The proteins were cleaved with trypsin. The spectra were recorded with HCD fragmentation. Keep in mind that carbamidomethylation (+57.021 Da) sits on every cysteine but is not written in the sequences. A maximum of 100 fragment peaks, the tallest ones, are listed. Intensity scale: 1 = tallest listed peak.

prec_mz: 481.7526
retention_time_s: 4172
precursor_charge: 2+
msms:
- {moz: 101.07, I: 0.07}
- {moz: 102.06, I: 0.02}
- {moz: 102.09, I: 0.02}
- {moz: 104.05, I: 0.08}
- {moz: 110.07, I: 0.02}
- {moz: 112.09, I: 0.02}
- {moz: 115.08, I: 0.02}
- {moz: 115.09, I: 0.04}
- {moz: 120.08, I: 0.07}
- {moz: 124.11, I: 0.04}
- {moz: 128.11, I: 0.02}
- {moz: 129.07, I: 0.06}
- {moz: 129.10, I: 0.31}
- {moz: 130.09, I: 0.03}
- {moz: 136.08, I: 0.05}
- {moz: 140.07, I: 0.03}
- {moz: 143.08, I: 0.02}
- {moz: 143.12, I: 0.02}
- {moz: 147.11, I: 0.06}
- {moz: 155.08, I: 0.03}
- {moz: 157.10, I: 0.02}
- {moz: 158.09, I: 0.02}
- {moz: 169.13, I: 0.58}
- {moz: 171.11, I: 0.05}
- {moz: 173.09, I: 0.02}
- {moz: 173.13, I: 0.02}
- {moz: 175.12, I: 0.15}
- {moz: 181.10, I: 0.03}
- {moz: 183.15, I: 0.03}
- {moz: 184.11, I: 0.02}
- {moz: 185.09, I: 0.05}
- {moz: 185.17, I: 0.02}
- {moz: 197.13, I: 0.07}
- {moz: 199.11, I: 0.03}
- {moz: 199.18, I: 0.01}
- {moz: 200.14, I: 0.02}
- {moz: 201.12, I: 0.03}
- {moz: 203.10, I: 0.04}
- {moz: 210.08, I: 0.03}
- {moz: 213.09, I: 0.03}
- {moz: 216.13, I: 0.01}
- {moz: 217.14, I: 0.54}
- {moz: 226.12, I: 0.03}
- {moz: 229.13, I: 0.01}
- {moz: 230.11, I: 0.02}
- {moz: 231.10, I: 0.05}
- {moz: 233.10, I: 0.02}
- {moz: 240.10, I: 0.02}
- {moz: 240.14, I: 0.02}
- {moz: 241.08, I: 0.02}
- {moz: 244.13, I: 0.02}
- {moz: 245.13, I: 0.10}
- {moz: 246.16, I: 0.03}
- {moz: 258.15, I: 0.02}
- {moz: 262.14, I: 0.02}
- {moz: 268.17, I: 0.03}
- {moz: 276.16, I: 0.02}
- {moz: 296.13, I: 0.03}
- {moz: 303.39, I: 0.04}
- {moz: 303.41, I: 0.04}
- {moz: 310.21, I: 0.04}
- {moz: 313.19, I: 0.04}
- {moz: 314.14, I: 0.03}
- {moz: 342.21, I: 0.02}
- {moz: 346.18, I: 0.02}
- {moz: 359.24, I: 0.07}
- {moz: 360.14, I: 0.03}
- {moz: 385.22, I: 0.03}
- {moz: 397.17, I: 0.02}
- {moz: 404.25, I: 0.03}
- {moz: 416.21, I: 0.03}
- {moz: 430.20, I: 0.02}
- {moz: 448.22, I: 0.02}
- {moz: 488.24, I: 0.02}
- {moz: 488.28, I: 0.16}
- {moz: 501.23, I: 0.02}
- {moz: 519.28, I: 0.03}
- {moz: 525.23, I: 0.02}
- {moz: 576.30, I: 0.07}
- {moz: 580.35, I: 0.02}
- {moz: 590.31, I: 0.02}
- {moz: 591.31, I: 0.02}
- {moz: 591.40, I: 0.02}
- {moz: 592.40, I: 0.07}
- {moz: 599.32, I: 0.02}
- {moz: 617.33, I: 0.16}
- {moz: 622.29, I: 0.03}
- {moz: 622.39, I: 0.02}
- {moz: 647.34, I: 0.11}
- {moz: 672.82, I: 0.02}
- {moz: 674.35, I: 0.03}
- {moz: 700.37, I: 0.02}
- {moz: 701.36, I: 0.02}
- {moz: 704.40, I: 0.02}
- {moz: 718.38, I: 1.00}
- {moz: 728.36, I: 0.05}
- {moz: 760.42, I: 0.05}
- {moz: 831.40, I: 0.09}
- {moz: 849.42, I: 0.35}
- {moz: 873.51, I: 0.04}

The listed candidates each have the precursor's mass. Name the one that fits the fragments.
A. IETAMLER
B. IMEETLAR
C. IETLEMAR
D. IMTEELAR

Candidate D. Count of matched b and y ions: 2 for A, 6 for B, 3 for C and 9 for D.

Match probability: 0.99
Identified fragments: 175.12: y1 | 246.16: y2 | 359.24: y3 | 488.28: y4 | 617.33: y5 | 718.38: y6 | 849.42: y7 | 245.13: b2 | 346.18: b3 | 158.09: y1-NH3 | 229.13: y2-NH3 | 342.21: y3-NH3 | 599.32: y5-H2O | 700.37: y6-H2O | 831.40: y7-H2O | 416.21: y7-H2O^2+ | 217.14: a2 | 203.10: int TE-CO | 213.09: int TE-H2O | 231.10: int TE | 233.10: int MT | 360.14: int TEE | 102.06: immonium E | 104.05: immonium M | 112.09: immonium R-NH3